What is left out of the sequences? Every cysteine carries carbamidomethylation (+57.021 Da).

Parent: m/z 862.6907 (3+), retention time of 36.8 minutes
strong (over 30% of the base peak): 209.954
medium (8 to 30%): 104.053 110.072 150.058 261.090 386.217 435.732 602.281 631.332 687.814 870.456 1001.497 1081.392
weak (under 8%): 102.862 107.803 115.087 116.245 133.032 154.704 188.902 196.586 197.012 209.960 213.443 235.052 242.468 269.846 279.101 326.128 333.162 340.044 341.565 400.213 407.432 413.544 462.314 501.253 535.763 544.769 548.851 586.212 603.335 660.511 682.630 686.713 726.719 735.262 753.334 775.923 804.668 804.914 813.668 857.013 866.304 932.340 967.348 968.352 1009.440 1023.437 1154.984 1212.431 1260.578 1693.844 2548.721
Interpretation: AALTHHPAAMSN[Deamidated]GNMNTMGHMMEM
Reliability: confident
Lower-ranked matches: nothing close
Error: +3.5 ppm; Matched intensity: 50%; Bonds covered: 15 of 23; From protein: Cyclic AMP-responsive element-binding protein 5 (CREB5, Q02930); Residues: 238-261; Taxon: Homo sapiens
Marked peaks:
m/z 261.090: y2-H2O
m/z 435.732: b9++
m/z 631.332: b6
m/z 1001.497: b10
m/z 687.814: b14++
m/z 602.281: b12++
m/z 150.058: y1
m/z 870.456: b9
m/z 104.053: immonium M
m/z 1081.392: y9
m/z 110.072: immonium H
m/z 753.334: b15++
m/z 1212.431: y10
m/z 535.763: b11-H2O++
m/z 400.213: b8++
m/z 501.253: b10++
m/z 603.335: a6
m/z 735.262: y6
m/z 1023.437: b20++
m/z 967.348: y8
m/z 866.304: y7
m/z 115.087: a2
m/z 279.101: y2
m/z 544.769: b11++
m/z 326.128: internal MGH
m/z 1260.578: b13
m/z 857.013: parent-NH3+++

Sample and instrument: Sample source (organism): Homo sapiens. The sample: strain: U2OS; material: cells; extract: SUMO-modified peptides enriched; method: Q Exactive HF, fractionated; fraction: fraction 5. Precursors were fragmented using HCD.